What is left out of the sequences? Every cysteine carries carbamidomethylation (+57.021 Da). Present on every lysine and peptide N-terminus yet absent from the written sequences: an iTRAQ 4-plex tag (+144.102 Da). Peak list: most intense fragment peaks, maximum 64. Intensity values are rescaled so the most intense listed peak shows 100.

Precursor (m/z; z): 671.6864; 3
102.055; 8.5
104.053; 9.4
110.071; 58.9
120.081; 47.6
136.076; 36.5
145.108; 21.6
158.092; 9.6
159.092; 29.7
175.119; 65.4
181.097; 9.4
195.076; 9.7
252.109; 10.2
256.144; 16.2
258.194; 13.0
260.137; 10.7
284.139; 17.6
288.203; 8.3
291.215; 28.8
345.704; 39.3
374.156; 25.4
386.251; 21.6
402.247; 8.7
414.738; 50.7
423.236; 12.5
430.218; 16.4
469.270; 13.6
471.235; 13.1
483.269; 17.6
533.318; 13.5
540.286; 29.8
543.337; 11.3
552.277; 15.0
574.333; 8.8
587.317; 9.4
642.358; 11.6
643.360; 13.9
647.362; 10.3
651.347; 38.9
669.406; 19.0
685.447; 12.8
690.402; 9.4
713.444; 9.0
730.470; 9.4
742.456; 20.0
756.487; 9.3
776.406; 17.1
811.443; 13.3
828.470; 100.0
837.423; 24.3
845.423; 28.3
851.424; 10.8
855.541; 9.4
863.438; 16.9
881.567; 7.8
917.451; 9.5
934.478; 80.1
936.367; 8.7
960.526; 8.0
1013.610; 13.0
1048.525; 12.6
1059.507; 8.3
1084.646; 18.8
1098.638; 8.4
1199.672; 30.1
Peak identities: 175.119: y_1 +R, 423.236: y_3 +FT, 552.277: y_4 +E, 651.347: y_5 +V, 837.423: y_6 +W, 934.478: y_7 +P, 1048.525: y_8 +N, 543.337: b_3 +RLE, 713.444: b_5 +GI, 828.470: b_6 +D, 414.738: b_6++, 483.269: b_7++ +H, 540.286: b_8++ +N, 158.092: y_1-NH3, 917.451: y_7-NH3, 811.443: b_6-NH3, 685.447: a_5, 252.109: internal HN, 256.144: internal PW-CO, 284.139: internal PW, 102.055: E immonium, 110.071: H immonium, 120.081: F immonium, 159.092: W immonium, 145.108: intact tag
Candidate: RLEGIDHNPWVEFTR, probability 99%
Mods: only the fixed ones
Formula: C88[13C]3H137N26[15N]O25
Theoretical neutral mass: 2012.0350 Da
Precursor error: +1.2 ppm
Explained intensity: 55%
Backbone bonds with an ion: 10 of 14
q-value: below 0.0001
From protein: Kynurenine--oxoglutarate transaminase 1 (Kyat1, Q8BTY1)
Location: 9-23
Precursor neutral mass: 2012.037 Da

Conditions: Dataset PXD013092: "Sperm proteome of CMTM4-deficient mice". The specimen is from Mus musculus. Recorded for this sample: material: sperm; itraq mix: Cmtm4 knockout and wild type. The protease here was trypsin. Run on Q Exactive.